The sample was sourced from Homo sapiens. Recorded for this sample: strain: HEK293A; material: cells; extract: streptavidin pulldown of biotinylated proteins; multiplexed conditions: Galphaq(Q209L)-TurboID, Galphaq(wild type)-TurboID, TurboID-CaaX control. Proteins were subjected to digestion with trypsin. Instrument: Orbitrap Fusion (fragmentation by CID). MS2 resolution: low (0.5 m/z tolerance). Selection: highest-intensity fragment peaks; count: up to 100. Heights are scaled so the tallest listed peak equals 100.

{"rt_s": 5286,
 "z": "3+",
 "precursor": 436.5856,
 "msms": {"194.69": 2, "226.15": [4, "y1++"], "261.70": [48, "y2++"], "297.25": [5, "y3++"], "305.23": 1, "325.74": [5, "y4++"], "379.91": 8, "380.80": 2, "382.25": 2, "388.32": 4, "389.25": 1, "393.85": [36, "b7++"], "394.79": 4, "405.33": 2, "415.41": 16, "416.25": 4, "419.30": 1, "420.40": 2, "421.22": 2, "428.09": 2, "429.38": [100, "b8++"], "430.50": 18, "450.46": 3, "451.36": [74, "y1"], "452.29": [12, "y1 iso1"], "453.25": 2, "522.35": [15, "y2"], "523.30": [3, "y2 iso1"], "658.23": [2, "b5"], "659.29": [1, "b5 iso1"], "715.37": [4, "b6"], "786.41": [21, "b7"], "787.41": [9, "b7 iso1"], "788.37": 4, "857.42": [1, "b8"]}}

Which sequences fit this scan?
  MHLYLGAAK(tmtpro): 98%

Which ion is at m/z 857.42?
The peak at m/z 857.42 belongs to b8, i.e. the first 8 residues (MHLYLGAA), charge 1+.